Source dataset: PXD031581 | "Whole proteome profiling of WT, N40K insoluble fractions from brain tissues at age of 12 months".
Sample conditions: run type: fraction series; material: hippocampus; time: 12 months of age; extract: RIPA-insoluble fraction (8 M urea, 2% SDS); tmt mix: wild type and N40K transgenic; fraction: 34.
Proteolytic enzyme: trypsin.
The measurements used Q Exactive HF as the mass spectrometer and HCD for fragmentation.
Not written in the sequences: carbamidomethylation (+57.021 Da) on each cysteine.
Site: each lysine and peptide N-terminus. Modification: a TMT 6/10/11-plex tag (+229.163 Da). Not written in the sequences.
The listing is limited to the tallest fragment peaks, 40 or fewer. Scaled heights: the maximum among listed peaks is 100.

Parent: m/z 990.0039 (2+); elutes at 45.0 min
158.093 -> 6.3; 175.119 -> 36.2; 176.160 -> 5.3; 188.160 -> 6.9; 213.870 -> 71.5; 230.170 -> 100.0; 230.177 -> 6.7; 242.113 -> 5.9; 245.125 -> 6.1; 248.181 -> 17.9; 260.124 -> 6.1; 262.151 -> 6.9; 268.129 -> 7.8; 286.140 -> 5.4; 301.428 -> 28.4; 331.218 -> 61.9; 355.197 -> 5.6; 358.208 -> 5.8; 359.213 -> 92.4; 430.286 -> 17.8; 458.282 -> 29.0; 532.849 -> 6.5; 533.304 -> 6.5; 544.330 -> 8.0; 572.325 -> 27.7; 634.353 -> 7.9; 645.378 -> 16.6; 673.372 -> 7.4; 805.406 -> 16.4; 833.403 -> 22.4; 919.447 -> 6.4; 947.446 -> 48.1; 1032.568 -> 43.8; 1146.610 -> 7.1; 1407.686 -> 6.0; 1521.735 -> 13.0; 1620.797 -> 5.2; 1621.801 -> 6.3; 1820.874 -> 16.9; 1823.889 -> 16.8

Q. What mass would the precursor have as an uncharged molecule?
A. Applying (m/z − 1.00728) × 2 yields 1977.993 Da.

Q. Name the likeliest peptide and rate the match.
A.
1. EVNTCNPSTITGTLSR - fairly high

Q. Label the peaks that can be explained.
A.
158.093  y1-NH3+
175.119  y1+
230.170  whole tag
242.113  int TGT-H2O
245.125  y2-NH3+
260.124  int TGT
262.151  y2+
268.129  int PST-H2O
286.140  int PST
331.218  a1+
358.208  y3-NH3+
359.213  b1+
430.286  a2+
458.282  b2+
533.304  y5+
544.330  a3+
572.325  b3+
634.353  y6+
645.378  a4+
673.372  b4+
805.406  a5+
833.403  b5+
919.447  a6+
947.446  b6+
1032.568  y10+
1146.610  y11+
1407.686  y13+
1521.735  y14+
1620.797  y15+
1621.801  y15+ iso1

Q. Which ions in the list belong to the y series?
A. y1, y2, y5, y6, y10, y11, y13, y14 and y15.

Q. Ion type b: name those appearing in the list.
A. b1, b2, b3, b4, b5 and b6.